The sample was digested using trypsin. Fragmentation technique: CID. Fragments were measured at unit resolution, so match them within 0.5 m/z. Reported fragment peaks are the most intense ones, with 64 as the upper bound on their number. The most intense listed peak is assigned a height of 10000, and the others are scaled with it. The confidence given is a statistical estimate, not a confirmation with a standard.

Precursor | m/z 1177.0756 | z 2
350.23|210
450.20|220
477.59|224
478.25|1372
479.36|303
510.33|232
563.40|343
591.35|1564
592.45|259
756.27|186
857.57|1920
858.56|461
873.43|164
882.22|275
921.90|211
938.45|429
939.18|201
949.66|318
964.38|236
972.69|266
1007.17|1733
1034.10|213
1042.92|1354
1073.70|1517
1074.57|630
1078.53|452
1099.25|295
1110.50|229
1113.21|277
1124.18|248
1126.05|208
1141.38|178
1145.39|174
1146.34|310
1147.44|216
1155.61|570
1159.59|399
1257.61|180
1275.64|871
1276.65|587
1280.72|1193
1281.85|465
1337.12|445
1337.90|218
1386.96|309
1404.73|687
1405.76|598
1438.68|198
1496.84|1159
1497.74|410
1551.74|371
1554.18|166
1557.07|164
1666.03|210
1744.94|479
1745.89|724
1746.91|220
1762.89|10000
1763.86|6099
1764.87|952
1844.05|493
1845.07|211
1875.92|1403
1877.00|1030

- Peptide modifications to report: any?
  Yes. To be listed: carbamidomethylation on the N-terminus.

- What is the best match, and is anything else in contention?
  [Carbamidomethyl]-VIAHLPNFESDTDTFVATYR
Assignment confidence: 90%
Next best: n/a

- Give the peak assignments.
  478.25 = b4 | 479.36 = b4 isotope | 510.33 = y4 | 563.40 = a5 | 591.35 = b5 or y5-H2O | 857.57 = y7 | 858.56 = y7 isotope | 882.22 = y15 2+ | 938.45 = y16 2+ | 949.66 = b8 | 972.69 = y8 | 1007.17 = y17 2+ | 1042.92 = y18 2+ | 1073.70 = y9 | 1074.57 = y9 isotope | 1078.53 = b9 | 1099.25 = y19 2+ | 1257.61 = y11-H2O | 1275.64 = y11 | 1276.65 = y11 isotope | 1280.72 = b11 | 1281.85 = b11 isotope | 1404.73 = y12 | 1405.76 = y12 isotope | 1496.84 = b13 | 1497.74 = b13 isotope | 1551.74 = y13 | 1744.94 = b15 | 1745.89 = y15-NH3 | 1746.91 = y15-NH3 isotope | 1762.89 = y15 | 1763.86 = y15 isotope | 1844.05 = b16 | 1845.07 = b16 isotope | 1875.92 = y16 | 1877.00 = y16 isotope

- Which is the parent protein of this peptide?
  Uncharacterized protein (NWMN_0647, A0A0H3K6N5), residues 41 to 60.

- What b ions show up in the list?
  b4, b8, b9, b11, b13, b15 and b16.

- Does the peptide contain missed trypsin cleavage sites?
  Zero.